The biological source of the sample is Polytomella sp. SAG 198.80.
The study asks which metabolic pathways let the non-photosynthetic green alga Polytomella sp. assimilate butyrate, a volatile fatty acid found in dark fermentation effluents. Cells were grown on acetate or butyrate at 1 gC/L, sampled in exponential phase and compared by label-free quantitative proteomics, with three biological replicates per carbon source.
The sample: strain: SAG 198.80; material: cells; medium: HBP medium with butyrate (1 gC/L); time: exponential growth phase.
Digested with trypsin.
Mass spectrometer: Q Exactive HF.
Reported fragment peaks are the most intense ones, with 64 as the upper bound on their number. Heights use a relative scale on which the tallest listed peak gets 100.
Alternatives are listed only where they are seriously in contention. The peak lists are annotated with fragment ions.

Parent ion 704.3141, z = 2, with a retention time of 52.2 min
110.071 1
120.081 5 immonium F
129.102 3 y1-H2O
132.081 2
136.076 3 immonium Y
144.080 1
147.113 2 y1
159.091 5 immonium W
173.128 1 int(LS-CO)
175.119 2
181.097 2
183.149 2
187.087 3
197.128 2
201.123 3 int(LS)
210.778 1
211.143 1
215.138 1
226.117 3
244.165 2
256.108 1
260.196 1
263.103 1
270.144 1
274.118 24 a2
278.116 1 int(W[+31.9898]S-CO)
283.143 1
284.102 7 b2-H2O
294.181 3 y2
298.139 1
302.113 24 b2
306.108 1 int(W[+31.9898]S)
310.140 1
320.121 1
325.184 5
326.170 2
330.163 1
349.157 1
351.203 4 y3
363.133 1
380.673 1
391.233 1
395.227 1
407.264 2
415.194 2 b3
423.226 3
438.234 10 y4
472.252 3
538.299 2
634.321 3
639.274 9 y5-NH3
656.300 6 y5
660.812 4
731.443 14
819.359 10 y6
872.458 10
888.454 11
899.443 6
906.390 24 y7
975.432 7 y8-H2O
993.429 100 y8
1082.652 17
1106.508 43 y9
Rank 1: DWLSSYW[+31.9898]SGFK
Certainty: 90%
Modifications: dioxidation on W7
Bonds covered: 9 of 10
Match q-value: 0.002
Protein match: 2-oxoglutarate dehydrogenase, mitochondrial (PPAR00522_LOCUS21743, A0A7S0YTI5)
Measured neutral mass: 1406.614 Da
Stretches of unproven order: D1-W2